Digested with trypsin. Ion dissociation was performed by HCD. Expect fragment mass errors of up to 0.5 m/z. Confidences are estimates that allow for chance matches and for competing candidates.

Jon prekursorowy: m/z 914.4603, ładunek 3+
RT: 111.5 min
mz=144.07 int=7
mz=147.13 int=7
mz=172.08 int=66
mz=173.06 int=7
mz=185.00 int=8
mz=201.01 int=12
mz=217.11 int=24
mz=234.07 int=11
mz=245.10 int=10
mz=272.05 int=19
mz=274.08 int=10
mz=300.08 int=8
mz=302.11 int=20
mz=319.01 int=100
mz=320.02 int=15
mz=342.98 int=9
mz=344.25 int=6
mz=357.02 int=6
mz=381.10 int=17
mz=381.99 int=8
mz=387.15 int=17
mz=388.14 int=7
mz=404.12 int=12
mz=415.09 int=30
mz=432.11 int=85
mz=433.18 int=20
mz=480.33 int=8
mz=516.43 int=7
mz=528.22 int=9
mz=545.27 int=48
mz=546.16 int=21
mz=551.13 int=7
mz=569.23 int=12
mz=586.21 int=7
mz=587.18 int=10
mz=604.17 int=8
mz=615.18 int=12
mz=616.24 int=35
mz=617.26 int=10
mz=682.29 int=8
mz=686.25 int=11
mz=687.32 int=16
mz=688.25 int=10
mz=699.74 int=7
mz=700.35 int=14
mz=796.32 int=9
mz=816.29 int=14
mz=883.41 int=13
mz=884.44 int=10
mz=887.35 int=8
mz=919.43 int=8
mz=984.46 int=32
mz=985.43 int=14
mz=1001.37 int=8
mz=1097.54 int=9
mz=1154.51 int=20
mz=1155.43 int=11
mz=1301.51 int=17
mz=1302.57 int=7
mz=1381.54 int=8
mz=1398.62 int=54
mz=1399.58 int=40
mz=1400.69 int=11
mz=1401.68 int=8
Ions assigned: 144.07 = a1, 147.13 = y1, 172.08 = b1, 217.11 = y2-NH3 or b3(2+), 234.07 = y2, 302.11 = b2-NH3, 319.01 = b2, 344.25 = b6(2+), 381.10 = y3, 404.12 = a3, 415.09 = b3-NH3, 432.11 = b3, 433.18 = b3 iso1, 480.33 = y4, 528.22 = b4-NH3, 545.27 = b4, 546.16 = b4 iso1, 616.24 = b5, 617.26 = b5 iso1, 682.29 = y6, 687.32 = b6, 699.74 = y13(2+), 796.32 = y7, 816.29 = b7, 883.41 = y8, 887.35 = b8, 919.43 = y17-NH3(2+) or y17-H2O(2+), 984.46 = y9, 985.43 = y9 iso1, 1097.54 = y10 or b10-H2O, 1154.51 = y11, 1301.51 = y12, 1302.57 = y12 iso1, 1381.54 = y13-NH3, 1398.62 = y13, 1399.58 = y13 iso1
Best candidate: [+43.0058]-QFLLAAEAIDDIPFGITSNSDVFSK (high, 90%)
Formula: C124H189N29O41 | Monoisotopic mass: 2740.3596 Da | Error: -0.2 ppm | Matched intensity: 74% | Backbone bonds with an ion: 19 of 24